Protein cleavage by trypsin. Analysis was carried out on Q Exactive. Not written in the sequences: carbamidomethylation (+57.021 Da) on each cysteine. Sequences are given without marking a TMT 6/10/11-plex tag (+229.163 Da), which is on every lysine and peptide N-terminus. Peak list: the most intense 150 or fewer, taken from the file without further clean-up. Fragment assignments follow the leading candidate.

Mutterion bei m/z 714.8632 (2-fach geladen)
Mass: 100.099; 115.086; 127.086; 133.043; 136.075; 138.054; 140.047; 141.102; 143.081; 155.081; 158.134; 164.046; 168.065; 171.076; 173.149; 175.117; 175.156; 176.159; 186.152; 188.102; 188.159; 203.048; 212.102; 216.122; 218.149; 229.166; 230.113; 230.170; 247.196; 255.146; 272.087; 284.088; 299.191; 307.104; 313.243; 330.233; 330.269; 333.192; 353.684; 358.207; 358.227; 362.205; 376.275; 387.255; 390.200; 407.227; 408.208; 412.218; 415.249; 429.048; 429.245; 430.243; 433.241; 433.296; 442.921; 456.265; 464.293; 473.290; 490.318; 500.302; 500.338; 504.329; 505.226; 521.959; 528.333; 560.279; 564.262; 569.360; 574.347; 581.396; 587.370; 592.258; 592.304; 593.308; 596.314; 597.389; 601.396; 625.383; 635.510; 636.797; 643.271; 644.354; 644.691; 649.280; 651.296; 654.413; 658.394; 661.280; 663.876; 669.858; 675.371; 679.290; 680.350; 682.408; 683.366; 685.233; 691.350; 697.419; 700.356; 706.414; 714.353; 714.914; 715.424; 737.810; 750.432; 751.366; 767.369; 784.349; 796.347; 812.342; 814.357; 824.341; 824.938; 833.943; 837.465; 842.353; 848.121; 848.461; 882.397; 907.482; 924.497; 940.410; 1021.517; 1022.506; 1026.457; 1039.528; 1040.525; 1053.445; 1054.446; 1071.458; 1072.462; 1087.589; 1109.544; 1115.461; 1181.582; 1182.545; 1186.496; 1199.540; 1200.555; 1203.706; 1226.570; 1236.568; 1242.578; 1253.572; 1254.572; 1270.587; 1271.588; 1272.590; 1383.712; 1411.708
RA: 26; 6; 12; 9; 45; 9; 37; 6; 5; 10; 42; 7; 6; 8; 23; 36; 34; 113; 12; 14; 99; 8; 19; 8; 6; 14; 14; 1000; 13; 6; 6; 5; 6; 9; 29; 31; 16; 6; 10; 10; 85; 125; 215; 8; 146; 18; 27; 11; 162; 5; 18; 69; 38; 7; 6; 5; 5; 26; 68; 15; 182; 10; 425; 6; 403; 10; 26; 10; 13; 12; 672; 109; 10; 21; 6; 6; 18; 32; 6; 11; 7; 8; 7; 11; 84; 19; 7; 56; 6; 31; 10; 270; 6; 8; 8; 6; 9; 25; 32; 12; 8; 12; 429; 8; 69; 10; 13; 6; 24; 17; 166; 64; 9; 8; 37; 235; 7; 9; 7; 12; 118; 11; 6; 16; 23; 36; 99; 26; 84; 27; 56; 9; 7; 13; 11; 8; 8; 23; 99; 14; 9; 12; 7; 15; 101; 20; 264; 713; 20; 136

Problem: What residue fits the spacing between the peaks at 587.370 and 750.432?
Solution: The match is tyrosine (Y): gap 163.062, residue mass 163.063.

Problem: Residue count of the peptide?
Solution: A total of 8 residues.

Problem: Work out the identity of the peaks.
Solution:
immonium C(cam): 133.043
immonium Y: 136.075
cleaved tag: 230.170
a(1): 362.205
y(1): 376.275
b(1): 390.200
y(2)-NH3: 473.290
y(2): 490.318
b(2): 505.226
a(3): 564.262
y(3)-H2O: 569.360
y(3): 587.370
b(3): 592.258
a(4): 651.296
b(4)-H2O: 661.280
b(4): 679.290
y(4): 750.432
a(5): 814.357
b(5)-H2O: 824.341
y(5): 837.465
b(5): 842.353
y(6): 924.497
y(7)-H2O: 1021.517
y(7): 1039.528
b(7): 1053.445

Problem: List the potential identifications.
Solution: CDSSYPNK
Assignment confidence: 99%